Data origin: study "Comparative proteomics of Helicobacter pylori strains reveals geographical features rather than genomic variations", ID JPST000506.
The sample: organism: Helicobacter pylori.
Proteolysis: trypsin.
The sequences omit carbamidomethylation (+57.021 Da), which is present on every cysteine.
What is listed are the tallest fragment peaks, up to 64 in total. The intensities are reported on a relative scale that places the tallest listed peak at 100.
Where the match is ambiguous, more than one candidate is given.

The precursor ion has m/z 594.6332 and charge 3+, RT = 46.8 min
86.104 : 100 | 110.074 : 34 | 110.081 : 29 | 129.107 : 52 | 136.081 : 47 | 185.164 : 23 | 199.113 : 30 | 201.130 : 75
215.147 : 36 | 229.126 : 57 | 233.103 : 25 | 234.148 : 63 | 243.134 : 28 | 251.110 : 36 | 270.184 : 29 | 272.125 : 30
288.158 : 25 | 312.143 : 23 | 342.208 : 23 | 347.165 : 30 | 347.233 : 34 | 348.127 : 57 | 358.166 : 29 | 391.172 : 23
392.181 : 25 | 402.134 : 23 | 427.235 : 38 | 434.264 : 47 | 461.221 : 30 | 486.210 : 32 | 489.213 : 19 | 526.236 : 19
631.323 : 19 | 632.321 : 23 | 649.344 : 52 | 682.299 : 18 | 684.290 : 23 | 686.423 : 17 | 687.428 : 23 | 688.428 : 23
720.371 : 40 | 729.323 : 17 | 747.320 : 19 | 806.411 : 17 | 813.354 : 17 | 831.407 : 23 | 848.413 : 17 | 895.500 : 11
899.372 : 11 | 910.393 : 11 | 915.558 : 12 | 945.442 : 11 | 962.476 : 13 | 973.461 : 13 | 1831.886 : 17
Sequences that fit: {"VELDYSINQANTSLSK": "medium", "VEIDYSINQANTSLSK": "very low"}
Peak assignments under the best match:
86.104 : 100 ? | 110.074 : 34 ? | 110.081 : 29 ? | 129.107 : 52 ? | 136.081 : 47 ? | 185.164 : 23 ? | 199.113 : 30 ? | 201.130 : 75 a2
215.147 : 36 ? | 229.126 : 57 b2 | 233.103 : 25 ? | 234.148 : 63 y2 | 243.134 : 28 ? | 251.110 : 36 ? | 270.184 : 29 ? | 272.125 : 30 ?
288.158 : 25 internal SLS | 312.143 : 23 ? | 342.208 : 23 b3 | 347.165 : 30 ? | 347.233 : 34 y3 | 348.127 : 57 ? | 358.166 : 29 internal ELD | 391.172 : 23 ?
392.181 : 25 internal LDY | 402.134 : 23 ? | 427.235 : 38 internal INQA | 434.264 : 47 y4 | 461.221 : 30 ? | 486.210 : 32 ? | 489.213 : 19 ? | 526.236 : 19 ?
631.323 : 19 y6-H2O | 632.321 : 23 y6-NH3 | 649.344 : 52 y6 | 682.299 : 18 ? | 684.290 : 23 ? | 686.423 : 17 ? | 687.428 : 23 ? | 688.428 : 23 ?
720.371 : 40 y7 | 729.323 : 17 ? | 747.320 : 19 ? | 806.411 : 17 ? | 813.354 : 17 ? | 831.407 : 23 y8-NH3 | 848.413 : 17 y8 | 895.500 : 11 ?
899.372 : 11 ? | 910.393 : 11 ? | 915.558 : 12 ? | 945.442 : 11 y9-NH3 | 962.476 : 13 y9 | 973.461 : 13 ? | 1831.886 : 17 ?